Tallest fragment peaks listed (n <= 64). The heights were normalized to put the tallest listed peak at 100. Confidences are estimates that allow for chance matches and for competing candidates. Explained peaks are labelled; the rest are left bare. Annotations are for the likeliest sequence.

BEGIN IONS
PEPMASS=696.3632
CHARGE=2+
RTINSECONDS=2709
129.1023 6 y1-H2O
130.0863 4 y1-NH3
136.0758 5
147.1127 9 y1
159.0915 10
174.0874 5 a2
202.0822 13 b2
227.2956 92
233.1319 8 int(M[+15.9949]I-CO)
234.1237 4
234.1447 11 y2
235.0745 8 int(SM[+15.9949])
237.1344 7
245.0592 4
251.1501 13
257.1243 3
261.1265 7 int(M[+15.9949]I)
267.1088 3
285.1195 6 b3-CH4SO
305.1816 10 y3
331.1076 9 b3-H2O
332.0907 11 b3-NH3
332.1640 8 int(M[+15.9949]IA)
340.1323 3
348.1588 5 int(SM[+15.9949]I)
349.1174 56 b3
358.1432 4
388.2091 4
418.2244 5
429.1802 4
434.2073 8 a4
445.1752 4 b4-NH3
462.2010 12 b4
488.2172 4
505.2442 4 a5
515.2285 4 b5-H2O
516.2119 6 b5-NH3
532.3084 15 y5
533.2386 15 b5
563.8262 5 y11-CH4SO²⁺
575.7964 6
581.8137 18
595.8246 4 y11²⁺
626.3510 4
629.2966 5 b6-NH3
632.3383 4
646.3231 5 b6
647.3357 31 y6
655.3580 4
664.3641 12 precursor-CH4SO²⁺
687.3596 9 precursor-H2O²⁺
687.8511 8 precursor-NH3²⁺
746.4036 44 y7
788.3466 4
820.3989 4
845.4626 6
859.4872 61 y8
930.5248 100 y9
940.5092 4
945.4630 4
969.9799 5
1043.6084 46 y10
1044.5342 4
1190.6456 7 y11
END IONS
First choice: NSM[+15.9949]IALVDNLASK
Certainty: 0.99
Mods: oxidation on M3
Molecular formula: C58H102N16O21S
Theoretical neutral mass: 1390.7126 Da
Matched intensity: 71%
Cleavages seen: 10 of 12
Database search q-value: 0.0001
Organism: Homo sapiens
Order not fixed by the main ion series: N1-S2, N9-L10
Likely also present: LHHVSSLAWLDEHTLVTTSHDASVK (4+, m/z 696.61): 251.1501 b2, 388.2091 b3, 845.4626 b8, 945.4630 y9, 1044.5342 y10

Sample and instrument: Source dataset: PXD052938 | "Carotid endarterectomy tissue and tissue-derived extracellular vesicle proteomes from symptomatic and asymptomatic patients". Taxon: Homo sapiens. Enzyme used for proteolysis: trypsin. Mass spectrometer: Orbitrap Exploris 480. Fragmentation method: HCD.